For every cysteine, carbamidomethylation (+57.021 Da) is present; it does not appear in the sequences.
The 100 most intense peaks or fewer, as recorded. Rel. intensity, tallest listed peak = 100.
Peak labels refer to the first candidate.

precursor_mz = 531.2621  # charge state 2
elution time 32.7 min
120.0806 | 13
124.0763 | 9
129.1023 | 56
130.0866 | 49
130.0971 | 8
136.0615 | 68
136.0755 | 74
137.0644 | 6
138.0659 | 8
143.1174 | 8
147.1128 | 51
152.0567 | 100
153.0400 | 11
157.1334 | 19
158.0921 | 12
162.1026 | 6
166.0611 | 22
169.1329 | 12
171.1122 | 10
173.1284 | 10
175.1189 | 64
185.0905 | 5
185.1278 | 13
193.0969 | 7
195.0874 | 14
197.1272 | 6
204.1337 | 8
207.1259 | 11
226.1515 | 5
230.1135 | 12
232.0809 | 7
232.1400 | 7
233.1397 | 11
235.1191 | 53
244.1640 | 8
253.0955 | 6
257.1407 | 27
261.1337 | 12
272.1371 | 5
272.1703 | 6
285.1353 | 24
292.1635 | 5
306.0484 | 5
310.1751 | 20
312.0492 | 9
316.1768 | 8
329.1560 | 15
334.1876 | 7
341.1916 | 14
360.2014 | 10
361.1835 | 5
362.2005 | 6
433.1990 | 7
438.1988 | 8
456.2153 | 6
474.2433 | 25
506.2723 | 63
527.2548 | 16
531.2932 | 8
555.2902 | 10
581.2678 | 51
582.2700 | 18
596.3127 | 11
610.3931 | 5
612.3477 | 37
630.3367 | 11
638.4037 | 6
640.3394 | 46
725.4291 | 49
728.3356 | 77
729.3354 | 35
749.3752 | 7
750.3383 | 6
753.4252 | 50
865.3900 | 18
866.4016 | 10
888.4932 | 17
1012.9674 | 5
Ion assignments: y6 728.34; imm. Y 136.08; y1 175.12; y5 581.27; y6 13C 729.34; y7 865.39; y5 13C 582.27; imm. F 120.08; y1-NH3 158.09; a2 169.13; b3-H2O 316.18; y7++ 433.20; b3 334.19; b2 197.13; y2-H2O 272.14; y3 361.18
Candidate peptides:
1) VPHFGYADR	98%
Theoretical neutral mass: 1060.5090 Da
Precursor mass error: +0.6 ppm
Backbone bonds with an ion: 5 of 8
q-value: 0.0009
Protein: Phosphoheptose isomerase (gmhA, B4EUT1)
Residues: 162-170
Neutral mass: 1060.510 Da
Order not shown by the fragments: V1-P2, G5-Y6, A7-D8

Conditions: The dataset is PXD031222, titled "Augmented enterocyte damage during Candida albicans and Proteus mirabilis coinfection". Species in the dataset: Candida albicans and Proteus mirabilis HI4320. Recorded for this sample: strain: HI4320; medium: KBM cell culture medium; treatment: none (unconditioned medium); time: 5 h. Proteins were cut into peptides with trypsin. Spectrometer: Q Exactive HF.